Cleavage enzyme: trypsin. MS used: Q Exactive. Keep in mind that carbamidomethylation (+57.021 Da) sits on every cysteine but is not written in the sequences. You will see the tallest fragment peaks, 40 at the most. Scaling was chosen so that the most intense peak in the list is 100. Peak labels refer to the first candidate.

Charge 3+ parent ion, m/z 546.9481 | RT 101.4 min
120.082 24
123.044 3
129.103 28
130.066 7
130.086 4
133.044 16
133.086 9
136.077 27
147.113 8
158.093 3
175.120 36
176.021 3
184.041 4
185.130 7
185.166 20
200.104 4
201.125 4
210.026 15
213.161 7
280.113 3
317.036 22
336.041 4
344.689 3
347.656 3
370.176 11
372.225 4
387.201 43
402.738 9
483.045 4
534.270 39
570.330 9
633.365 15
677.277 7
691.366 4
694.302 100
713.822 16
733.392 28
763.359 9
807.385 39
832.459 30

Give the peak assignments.
imm F = 120.082, imm C(cam) = 133.044, imm Y = 136.077, y1-NH3+ = 158.093, y1+ = 175.120, VI-CO internal = 185.166, b2+ = 200.104, VI internal = 213.161, y5++ = 347.656, y3-NH3+ = 370.176, y3+ = 387.201, y4+ = 534.270, b5+ = 570.330, y5-NH3+ = 677.277, y5+ = 694.302, b6+ = 733.392, y6+ = 807.385, b7+ = 832.459

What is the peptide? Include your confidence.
{"AQKLEYVICFPDR": "99%"}